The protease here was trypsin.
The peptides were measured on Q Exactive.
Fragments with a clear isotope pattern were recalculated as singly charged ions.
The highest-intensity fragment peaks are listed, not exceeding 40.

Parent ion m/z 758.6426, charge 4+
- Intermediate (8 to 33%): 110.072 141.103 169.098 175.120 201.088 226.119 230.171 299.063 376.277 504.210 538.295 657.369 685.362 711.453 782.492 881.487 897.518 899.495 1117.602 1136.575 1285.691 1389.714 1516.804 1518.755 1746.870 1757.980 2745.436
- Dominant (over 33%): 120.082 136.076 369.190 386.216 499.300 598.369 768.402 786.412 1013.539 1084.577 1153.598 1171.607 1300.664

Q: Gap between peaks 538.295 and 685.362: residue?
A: That is a gap of 147.067, so it matches phenylalanine (F) (residue mass 147.068).

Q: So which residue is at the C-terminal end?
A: Arginine, R.

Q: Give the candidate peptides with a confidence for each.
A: [+229.1629]-GHNFTLNASFAEIDPAGYDALVIPGGR 99%

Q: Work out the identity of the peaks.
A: 110.072 (imm(H)) | 120.082 (imm(F)) | 136.076 (imm(Y)) | 141.103 (internal PA-28) | 169.098 (internal PA) | 175.120 (y1) | 201.088 (internal AE) | 226.119 (internal PAG) | 230.171 (tag ion) | 369.190 (y4-17) | 386.216 (y4) | 499.300 (y5) | 504.210 (internal PAGYD) | 538.295 (b3) | 598.369 (y6) | 657.369 (a4) | 685.362 (b4) | 711.453 (y7) | 768.402 (b5-18) | 782.492 (y8) | 786.412 (b5) | 881.487 (b6-18) | 897.518 (y9) | 899.495 (b6) | 1013.539 (b7) | 1084.577 (b8) | 1117.602 (y11) | 1153.598 (b9-18) | 1171.607 (b9) | 1285.691 (y13) | 1300.664 (b10-18) | 1389.714 (b11) | 1518.755 (b12) | 1746.870 (b14)

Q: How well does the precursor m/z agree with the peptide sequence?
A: Calculation gives m/z 758.6423, hence an error of +0.4 ppm.

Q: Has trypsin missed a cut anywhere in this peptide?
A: No, none.